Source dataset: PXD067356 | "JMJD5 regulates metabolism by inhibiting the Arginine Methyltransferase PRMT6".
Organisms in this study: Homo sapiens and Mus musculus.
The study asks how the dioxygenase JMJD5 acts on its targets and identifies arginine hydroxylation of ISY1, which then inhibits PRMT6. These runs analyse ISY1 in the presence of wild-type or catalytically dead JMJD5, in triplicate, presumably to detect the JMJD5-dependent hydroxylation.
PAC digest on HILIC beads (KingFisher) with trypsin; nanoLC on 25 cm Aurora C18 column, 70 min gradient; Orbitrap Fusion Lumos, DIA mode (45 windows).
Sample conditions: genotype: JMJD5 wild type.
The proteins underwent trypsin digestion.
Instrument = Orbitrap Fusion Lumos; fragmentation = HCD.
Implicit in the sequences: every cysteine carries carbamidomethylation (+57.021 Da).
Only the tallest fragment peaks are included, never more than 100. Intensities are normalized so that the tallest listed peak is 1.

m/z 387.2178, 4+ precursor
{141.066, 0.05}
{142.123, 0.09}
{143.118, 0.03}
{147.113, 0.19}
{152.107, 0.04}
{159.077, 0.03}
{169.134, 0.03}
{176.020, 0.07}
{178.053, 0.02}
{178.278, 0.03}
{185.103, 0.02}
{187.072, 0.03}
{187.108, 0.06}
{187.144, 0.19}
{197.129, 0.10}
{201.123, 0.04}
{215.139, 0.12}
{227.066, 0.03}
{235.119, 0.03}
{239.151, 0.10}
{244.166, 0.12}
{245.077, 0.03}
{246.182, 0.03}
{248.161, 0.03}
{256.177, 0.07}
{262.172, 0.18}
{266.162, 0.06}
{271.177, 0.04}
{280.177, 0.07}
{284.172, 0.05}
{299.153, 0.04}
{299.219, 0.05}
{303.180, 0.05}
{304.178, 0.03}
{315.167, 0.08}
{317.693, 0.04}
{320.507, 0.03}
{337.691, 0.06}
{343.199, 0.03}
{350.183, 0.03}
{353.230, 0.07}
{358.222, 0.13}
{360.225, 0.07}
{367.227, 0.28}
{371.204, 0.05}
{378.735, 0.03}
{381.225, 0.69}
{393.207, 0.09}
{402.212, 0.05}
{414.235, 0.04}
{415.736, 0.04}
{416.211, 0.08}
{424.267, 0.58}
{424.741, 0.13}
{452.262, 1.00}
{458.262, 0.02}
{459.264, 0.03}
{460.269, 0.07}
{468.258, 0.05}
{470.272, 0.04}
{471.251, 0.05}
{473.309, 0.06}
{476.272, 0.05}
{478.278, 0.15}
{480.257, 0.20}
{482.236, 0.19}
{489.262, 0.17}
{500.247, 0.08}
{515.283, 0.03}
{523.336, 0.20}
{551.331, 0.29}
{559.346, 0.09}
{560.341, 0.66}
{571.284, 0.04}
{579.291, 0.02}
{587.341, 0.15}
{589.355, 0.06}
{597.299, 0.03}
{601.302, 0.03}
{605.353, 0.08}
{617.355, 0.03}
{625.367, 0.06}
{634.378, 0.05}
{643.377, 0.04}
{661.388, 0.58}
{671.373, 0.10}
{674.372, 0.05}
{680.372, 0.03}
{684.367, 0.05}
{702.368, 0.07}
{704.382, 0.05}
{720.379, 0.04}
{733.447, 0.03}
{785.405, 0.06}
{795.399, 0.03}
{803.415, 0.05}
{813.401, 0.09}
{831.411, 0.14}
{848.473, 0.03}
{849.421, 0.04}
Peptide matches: {"ELRAVEDVRPPHK": "99%"}
Modified residues: none
Precursor error: -0.1 ppm
Intensity explained: 39%
Order taken from the database: E1-A4
Interpreted peaks:
452.262  b4-18
381.225  y3
551.331  b5-18
367.227  y6(2+)
480.257  y8-18(2+)
147.113  y1
489.262  y8(2+)
478.278  y4
424.741  y7(2+)
215.139  a2
500.247  internal EDVR
460.269  y4-18
353.230  internal VRP
266.162  y2-18
371.204  internal DVR
634.378  y5
284.172  y2
468.258  internal DVRP
415.736  y7-18(2+)
317.693  y5(2+)
470.272  b4
733.447  y6
848.473  y7
680.372  b6-18
795.399  b7-18
617.355  y5-17